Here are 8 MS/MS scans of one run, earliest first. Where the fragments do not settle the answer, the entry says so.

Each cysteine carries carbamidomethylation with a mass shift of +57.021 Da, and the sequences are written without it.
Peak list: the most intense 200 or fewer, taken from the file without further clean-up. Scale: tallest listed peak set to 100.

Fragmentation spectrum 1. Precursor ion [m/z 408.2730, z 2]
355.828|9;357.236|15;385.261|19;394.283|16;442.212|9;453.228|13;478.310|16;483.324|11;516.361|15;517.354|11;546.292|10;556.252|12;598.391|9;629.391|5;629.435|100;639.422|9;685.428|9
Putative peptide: SVLAKVAK
Posterior probability: 90%
Matched peaks: y_6 = 629.435, b_6 = 598.391

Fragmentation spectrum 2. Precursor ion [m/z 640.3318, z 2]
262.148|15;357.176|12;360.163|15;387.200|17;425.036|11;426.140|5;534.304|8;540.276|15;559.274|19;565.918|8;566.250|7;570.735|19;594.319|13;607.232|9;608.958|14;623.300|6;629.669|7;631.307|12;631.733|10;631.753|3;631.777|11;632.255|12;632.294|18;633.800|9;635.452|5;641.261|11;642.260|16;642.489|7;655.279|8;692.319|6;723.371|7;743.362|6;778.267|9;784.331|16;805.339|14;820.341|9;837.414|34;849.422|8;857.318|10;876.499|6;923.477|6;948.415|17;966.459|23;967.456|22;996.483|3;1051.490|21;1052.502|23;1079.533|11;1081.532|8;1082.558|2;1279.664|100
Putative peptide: SIIENEGFDKK
Posterior probability: 99%
Matched peaks: y_6 = 723.371, y_7 = 837.414, y_8 = 966.459, y_9 = 1079.533, y_9++ = 540.276, b_7 = 743.362, p = 1279.664, y_8 isotope = 967.456

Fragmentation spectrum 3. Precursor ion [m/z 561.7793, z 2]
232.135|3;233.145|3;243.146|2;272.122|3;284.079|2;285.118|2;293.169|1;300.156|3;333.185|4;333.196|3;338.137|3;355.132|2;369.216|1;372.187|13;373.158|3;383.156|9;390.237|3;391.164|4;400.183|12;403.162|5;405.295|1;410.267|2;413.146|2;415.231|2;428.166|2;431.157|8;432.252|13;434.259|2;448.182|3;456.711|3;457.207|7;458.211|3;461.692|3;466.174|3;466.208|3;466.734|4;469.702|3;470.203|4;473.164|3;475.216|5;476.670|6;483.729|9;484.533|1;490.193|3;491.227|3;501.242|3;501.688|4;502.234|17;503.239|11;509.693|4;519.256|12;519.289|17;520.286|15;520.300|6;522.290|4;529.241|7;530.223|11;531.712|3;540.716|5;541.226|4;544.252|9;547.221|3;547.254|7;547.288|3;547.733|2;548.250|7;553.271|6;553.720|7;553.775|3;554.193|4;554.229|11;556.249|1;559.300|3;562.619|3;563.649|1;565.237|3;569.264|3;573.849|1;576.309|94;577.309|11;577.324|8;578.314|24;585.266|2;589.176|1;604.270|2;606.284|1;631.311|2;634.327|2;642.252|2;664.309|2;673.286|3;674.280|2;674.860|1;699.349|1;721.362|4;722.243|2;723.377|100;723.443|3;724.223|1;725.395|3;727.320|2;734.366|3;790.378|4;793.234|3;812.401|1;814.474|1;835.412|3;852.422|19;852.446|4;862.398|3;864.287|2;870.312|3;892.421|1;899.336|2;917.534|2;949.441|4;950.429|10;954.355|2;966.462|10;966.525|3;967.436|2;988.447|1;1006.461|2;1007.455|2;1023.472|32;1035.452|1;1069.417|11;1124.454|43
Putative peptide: VGNEFGSVTGR
Posterior probability: 99%
Matched peaks: y_3 = 333.185, y_4 = 432.252, y_5 = 519.289, y_6 = 576.309, y_7 = 723.377, y_8 = 852.422, y_9 = 966.462, y_9++ = 483.729, y_10 = 1023.472, b_4 = 400.183, b_5 = 547.254, b_6 = 604.270, b_8 = 790.378, y_4-NH3 = 415.231, y_9-NH3 = 949.441, y_9-NH3++ = 475.216, y_10-NH3 = 1006.461, b_4-NH3 = 383.156, b_5-H2O = 529.241, b_5-NH3 = 530.223, b_7-H2O = 673.286, b_7-NH3 = 674.280, a_3 = 243.146, a_4 = 372.187, a_5 = 519.256, p-NH3++ = 553.271, internal GNEF = 448.182, p-NH3++ isotope = 553.775, y_6 isotope = 577.309, y_10-NH3 isotope = 1007.455

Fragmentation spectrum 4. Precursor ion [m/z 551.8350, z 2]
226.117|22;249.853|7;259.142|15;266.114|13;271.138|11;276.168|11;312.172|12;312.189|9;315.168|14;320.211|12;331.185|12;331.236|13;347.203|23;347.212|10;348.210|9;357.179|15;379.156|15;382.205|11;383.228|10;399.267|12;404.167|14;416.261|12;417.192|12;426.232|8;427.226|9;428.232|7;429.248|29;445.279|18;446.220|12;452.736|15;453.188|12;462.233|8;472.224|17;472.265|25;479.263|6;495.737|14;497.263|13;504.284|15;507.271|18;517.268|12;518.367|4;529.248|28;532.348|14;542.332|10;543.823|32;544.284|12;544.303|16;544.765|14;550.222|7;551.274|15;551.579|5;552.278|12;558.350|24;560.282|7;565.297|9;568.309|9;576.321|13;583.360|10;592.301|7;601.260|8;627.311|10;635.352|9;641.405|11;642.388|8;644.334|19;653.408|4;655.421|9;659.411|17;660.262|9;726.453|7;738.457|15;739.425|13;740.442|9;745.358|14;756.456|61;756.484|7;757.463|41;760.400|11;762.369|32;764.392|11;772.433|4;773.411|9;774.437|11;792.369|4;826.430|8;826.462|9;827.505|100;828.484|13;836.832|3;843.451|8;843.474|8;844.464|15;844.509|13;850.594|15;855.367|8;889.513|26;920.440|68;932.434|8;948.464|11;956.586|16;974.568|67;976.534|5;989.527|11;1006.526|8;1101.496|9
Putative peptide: KFAPTINALK
Posterior probability: 99%
Matched peaks: y_3 = 331.236, y_4 = 445.279, y_5 = 558.350, y_6 = 659.411, y_7 = 756.456, y_8 = 827.505, y_9 = 974.568, b_2 = 276.168, b_3 = 347.212, b_7 = 772.433, b_8 = 843.474, y_6-H2O = 641.405, y_6-NH3 = 642.388, y_7-H2O = 738.457, y_7-NH3 = 739.425, b_2-NH3 = 259.142, b_4-NH3 = 427.226, b_8-NH3 = 826.430, internal APTI = 383.228, y_7 isotope = 757.463

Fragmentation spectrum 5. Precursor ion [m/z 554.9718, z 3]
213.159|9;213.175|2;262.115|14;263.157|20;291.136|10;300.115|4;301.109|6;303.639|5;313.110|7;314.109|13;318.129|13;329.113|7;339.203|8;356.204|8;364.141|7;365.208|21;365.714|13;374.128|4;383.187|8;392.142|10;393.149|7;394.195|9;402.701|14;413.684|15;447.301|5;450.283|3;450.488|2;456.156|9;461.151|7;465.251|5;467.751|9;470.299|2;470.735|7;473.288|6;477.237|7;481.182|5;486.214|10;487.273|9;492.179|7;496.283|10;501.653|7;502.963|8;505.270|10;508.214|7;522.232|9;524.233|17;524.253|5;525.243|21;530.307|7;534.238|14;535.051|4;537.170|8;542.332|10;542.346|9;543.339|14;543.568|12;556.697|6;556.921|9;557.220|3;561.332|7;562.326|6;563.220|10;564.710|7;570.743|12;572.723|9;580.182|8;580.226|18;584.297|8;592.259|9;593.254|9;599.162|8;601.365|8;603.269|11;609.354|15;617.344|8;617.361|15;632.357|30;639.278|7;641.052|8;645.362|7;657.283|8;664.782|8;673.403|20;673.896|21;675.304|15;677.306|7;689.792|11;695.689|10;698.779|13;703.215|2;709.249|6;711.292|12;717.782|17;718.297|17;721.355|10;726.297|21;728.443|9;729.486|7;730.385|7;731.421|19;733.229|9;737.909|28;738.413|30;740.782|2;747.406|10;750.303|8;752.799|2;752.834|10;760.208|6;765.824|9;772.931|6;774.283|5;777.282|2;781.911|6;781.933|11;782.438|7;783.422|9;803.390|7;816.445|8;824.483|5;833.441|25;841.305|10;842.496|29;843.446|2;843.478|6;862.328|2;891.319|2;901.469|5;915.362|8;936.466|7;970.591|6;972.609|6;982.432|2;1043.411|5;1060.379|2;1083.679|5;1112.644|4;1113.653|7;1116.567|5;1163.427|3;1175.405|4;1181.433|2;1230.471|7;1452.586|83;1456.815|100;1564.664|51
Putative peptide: TSEFDLKIPADVISK
Posterior probability: 99%
Matched peaks: y_5 = 561.332, y_6 = 632.357, y_7++ = 365.208, y_8 = 842.496, y_9 = 970.591, y_10 = 1083.679, y_10++ = 542.346, y_12++ = 673.403, y_13++ = 737.909, b_3 = 318.129, b_5 = 580.226, b_8++ = 467.751, y_7-H2O++ = 356.204, y_8-H2O = 824.483, y_13-H2O = 1456.815, b_3-H2O = 300.115, b_6-H2O = 675.304, b_7-H2O = 803.390, internal DLKI = 470.299, y_7++ isotope = 365.714, y_13++ isotope = 738.413

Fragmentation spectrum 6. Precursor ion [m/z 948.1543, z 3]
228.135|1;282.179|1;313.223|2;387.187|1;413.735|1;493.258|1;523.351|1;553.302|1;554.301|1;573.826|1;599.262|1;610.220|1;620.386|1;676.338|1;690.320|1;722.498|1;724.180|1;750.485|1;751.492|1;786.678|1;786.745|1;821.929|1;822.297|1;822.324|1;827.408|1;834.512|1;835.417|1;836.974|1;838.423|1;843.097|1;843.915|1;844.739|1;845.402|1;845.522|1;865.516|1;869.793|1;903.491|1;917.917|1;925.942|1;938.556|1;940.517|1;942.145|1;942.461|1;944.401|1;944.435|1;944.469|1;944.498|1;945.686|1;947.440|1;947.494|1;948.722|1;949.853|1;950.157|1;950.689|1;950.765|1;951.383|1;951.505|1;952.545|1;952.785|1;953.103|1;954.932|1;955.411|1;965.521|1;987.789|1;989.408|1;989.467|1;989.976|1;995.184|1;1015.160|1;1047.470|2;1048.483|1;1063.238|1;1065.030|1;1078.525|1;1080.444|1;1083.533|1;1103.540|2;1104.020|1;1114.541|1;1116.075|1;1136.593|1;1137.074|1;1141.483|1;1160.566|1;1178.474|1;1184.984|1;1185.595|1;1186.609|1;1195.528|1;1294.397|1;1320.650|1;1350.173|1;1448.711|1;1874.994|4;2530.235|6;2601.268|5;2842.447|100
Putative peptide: LKAPLNLDPAMTEYEFANHIQELGK
Posterior probability: 60%
Matched peaks: y_12 = 1448.711, y_17++ = 989.467, y_19++ = 1103.540, y_20++ = 1160.566, y_22 = 2530.235, y_23 = 2601.268, b_3 = 313.223, b_5 = 523.351, b_7 = 750.485, b_8 = 865.516, b_15++ = 843.915, b_19++ = 1078.525, b_6-NH3 = 620.386, b_11-H2O++ = 573.826, b_15-NH3++ = 835.417, b_17-NH3++ = 944.469, p-H2O+++ = 942.145, p-NH3+++ = 942.461, p = 2842.447, y_17++ isotope = 989.976

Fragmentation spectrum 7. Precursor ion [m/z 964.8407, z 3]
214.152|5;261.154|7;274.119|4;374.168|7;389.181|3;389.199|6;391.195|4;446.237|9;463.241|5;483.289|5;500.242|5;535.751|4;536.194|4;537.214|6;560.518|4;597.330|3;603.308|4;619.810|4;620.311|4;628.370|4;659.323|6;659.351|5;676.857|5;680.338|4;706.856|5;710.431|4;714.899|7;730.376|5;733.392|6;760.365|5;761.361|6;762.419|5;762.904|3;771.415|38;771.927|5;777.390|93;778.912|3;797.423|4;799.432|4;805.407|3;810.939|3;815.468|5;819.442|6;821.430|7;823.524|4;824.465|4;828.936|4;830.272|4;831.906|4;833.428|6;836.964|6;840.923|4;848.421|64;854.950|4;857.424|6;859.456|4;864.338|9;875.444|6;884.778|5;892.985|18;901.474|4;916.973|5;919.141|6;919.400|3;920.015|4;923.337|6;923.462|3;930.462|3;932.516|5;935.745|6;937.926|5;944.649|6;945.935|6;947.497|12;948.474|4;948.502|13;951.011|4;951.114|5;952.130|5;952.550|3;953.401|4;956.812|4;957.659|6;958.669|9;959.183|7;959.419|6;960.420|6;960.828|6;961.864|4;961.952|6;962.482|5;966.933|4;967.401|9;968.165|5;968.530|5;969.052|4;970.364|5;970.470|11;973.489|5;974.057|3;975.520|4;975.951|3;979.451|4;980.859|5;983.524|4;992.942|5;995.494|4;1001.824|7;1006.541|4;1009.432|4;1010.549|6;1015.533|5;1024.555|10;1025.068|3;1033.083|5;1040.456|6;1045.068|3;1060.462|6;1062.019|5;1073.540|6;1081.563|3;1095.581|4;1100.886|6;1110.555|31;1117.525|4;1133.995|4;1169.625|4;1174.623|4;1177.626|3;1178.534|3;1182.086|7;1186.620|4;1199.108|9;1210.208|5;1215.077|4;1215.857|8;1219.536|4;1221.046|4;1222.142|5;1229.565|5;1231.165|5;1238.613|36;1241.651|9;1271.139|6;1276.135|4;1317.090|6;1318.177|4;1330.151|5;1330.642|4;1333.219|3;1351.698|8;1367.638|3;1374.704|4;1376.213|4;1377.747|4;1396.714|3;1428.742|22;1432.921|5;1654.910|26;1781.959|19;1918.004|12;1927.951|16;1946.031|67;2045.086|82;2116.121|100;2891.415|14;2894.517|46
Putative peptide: EVTTQSGKIEINQLLQYVAPSFNANK
Posterior probability: 90%
Matched peaks: y_2 = 261.154, y_4 = 446.237, y_6 = 680.338, y_7 = 777.390, y_7++ = 389.199, y_8 = 848.421, y_9 = 947.497, y_10 = 1110.555, y_11 = 1238.613, y_11++ = 619.810, y_12 = 1351.698, y_19++ = 1095.581, b_10 = 1073.540, b_11 = 1186.620, b_13 = 1428.742, b_14++ = 771.415, b_15 = 1654.910, b_17 = 1946.031, b_18 = 2045.086, b_19 = 2116.121, y_7-NH3 = 760.365, y_9-NH3 = 930.462, y_16-H2O++ = 901.474, b_11-NH3 = 1169.625, b_14-H2O++ = 762.419, b_14-NH3++ = 762.904, b_15-NH3++ = 819.442, p-NH3+++ = 959.183, internal TQSG = 374.168, internal QYV = 391.195, internal QLLQ = 483.289, y_11++ isotope = 620.311, y_9 isotope = 948.502

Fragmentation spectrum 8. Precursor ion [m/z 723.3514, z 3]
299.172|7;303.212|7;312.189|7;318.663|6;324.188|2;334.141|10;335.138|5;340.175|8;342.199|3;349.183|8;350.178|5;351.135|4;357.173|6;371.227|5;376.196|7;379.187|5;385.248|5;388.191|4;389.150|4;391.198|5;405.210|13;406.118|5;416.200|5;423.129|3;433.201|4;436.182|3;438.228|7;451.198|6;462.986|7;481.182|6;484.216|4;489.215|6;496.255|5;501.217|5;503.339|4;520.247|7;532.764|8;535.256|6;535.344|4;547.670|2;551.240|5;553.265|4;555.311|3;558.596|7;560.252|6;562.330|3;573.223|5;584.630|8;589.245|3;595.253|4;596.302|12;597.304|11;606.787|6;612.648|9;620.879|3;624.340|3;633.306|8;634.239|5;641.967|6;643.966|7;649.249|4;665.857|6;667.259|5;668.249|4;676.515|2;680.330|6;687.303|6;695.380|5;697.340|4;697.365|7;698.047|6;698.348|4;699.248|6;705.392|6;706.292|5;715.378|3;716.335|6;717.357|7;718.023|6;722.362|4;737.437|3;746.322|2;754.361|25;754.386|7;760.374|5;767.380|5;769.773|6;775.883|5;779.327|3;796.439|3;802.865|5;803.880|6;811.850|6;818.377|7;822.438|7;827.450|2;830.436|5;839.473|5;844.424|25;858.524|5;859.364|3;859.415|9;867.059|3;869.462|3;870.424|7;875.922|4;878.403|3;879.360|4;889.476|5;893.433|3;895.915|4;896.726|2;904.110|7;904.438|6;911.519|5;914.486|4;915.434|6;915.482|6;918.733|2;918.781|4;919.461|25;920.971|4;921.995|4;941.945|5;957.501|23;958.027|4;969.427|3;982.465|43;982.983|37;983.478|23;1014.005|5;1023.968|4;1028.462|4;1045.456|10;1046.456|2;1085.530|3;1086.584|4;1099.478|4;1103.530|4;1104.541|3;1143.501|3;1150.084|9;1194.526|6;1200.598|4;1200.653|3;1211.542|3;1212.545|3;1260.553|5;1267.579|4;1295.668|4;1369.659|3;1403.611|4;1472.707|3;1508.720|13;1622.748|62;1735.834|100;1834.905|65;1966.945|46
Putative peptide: GFEVLDCFDKIFTTNSFK
Posterior probability: 99%
Matched peaks: y_5 = 596.302, y_6 = 697.365, y_6++ = 349.183, y_7 = 844.424, y_8 = 957.501, y_12++ = 754.361, y_13 = 1622.748, y_14 = 1735.834, y_15 = 1834.905, y_16++ = 982.465, b_3 = 334.141, b_4 = 433.201, b_10 = 1211.542, y_6-NH3 = 680.330, y_6-H2O++ = 340.175, y_13-H2O++ = 802.865, y_14-H2O++ = 859.415, b_10-NH3 = 1194.526, a_4 = 405.210, p-H2O+++ = 717.357, internal EVL = 342.199, internal LDC = 389.150, internal FDK = 391.198, b_10 isotope = 1212.545

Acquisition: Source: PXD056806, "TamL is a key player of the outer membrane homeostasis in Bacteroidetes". The sample was taken from Flavobacterium johnsoniae. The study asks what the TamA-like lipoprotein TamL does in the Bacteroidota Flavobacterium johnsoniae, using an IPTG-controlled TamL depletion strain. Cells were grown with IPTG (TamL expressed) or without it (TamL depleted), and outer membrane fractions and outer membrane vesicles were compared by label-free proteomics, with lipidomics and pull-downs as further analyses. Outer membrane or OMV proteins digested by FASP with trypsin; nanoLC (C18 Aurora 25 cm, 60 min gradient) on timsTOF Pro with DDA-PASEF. Recorded for this sample: medium: CYE medium. The digesting enzyme was trypsin. Instrument of acquisition: timsTOF Pro.